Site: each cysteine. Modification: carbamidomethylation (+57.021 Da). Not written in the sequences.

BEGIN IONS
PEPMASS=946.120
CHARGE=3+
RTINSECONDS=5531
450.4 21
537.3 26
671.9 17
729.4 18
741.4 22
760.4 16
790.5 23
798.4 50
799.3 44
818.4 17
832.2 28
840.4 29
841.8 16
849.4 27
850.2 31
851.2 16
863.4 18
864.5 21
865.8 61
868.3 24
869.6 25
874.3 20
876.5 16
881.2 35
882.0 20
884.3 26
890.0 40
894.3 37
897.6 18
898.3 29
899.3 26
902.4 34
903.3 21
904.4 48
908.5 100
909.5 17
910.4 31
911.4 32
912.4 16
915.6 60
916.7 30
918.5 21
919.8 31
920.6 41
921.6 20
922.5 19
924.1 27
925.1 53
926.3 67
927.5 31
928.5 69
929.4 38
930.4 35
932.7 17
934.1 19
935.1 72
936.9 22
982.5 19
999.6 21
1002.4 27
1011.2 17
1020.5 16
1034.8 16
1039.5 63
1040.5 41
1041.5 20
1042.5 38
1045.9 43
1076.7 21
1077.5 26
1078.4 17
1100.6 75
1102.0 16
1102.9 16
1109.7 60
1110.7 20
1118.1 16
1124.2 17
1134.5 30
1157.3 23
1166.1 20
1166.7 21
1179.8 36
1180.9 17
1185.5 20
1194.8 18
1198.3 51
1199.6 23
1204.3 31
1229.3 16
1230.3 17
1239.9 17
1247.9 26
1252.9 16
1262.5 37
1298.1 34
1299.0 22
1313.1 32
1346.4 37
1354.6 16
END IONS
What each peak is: y5 (537.3), b12^2 (741.4), y7 (798.4), b14^2 (849.4), b7 (868.3), y8 (926.3), y8 isotope (927.5), y9 (1039.5), y9 isotope (1040.5), b18^2 (1076.7), y20^2 (1179.8), y12 (1354.6)
Putative IDs:
- SINYCETPKFQLDTVLQNFSSDTK with an M+1 precursor [0.85]
- another sequence or form [0.15]
Theoretical neutral mass: 2834.3433 Da | Matched intensity: 14% | Cleavages seen: 9 of 23 | From protein: Nebulin (Neb, A0A571BF58) | Position in protein: 393-416 | Protein's organism: Mus musculus | Measured neutral mass: 2835.338 Da (M+1 peak) | Order not shown by the fragments: S1-Y4, C5-T7, P8-L12, D13-T14, S20-K24

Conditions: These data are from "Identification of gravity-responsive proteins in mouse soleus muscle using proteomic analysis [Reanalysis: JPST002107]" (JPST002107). Source organism: Mus musculus. Proteomic study of mouse soleus muscle under altered gravity (spaceflight, hypergravity and hindlimb unloading) to find gravity-responsive proteins linked to muscle and bone loss. Muscles from male C57BL/6J mice were analysed against matched controls, and soluble and insoluble protein fractions appear to have been measured separately. Cleaved with trypsin. Spectra were acquired by CID fragmentation; the instrument was LTQ Orbitrap Elite. Low-resolution MS/MS; allow 0.5 m/z on fragment masses.